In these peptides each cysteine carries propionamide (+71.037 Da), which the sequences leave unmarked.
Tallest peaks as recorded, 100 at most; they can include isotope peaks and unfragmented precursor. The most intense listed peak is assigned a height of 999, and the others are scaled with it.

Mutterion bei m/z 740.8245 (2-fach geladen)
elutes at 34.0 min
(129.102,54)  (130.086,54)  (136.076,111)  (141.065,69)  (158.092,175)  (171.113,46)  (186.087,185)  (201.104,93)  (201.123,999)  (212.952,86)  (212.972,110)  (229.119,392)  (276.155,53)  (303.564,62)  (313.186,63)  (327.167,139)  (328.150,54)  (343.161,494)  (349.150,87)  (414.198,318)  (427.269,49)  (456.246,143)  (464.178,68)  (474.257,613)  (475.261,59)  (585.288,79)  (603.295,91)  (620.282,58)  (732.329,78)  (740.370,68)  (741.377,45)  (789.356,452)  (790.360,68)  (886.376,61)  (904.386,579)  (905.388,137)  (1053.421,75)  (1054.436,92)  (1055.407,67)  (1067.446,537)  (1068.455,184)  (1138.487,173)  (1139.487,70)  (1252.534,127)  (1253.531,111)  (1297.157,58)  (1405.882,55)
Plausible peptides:
#1 DINAYN[Deamidated]GEEPTEK (confident, 99%)
Calculated monoisotopic mass: 1479.6365 Da
Error: -1.4 ppm
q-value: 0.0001
Residues the ladder does not order: D1-I2, P10-T11, E12-K13
Fragment annotation:
129.102,y1-H2O
130.086,y1-NH3
136.076,imm(Y)
158.092,int. NA-CO
186.087,int. NA
201.123,a2
229.119,b2
276.155,y2
328.150,int. EPT
343.161,b3
349.150,int. NAY
414.198,b4
456.246,y4-H2O
464.178,int. NAYN[Deamidated]
474.257,y4
475.261,y4 iso1
585.288,y5-H2O
603.295,y5
732.329,y6
789.356,y7
790.360,y7 iso1
886.376,y8-H2O
904.386,y8
905.388,y8 iso1
1067.446,y9
1068.455,y9 iso1
1138.487,y10
1139.487,y10 iso1
1252.534,y11
1253.531,y11 iso1

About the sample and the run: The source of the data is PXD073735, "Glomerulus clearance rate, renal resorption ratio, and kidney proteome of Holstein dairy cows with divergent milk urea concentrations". The sample is from Bos taurus. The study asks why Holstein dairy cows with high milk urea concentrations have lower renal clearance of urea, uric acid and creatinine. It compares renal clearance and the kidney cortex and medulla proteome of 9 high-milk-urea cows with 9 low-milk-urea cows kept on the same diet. Conditions of this sample: strain: German Holstein; material: kidney cortex and medulla; medium: total mixed ration, 15% crude protein. Digestion of the proteins employed trypsin. The instrument in this experiment was Q Exactive HF.